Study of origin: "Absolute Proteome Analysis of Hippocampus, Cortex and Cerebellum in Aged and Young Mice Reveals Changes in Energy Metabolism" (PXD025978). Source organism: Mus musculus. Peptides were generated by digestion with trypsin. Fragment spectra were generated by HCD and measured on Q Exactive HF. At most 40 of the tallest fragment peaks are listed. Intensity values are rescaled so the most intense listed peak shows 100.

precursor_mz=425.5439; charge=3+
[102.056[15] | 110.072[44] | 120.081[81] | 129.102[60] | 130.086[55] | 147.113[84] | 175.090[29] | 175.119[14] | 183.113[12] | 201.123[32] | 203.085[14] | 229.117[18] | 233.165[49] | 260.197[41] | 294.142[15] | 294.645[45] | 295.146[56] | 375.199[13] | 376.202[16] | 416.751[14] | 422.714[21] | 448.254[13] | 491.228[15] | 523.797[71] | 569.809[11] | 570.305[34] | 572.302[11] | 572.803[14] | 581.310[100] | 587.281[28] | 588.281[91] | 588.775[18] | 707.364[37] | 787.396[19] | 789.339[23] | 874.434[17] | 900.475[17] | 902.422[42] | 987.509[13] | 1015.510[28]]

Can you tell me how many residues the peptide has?
It has 10 residues.

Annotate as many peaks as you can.
175.119 [y1], 570.305 [y4], 707.364 [y5], 422.714 [y6 2+], 588.281 [y9 2+], 203.085 [b2], 175.090 [a2], 102.056 [immonium E], 110.072 [immonium H], 120.081 [immonium F]

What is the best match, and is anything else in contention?
VCVEHHTFFR
Reliability: 99%

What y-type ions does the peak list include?
y1, y4, y5, y6 and y9.

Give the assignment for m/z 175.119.
The annotation at m/z 175.119 is y1, which stands for the last residue (R), charge 1+.

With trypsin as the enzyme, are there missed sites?
No missed cleavages.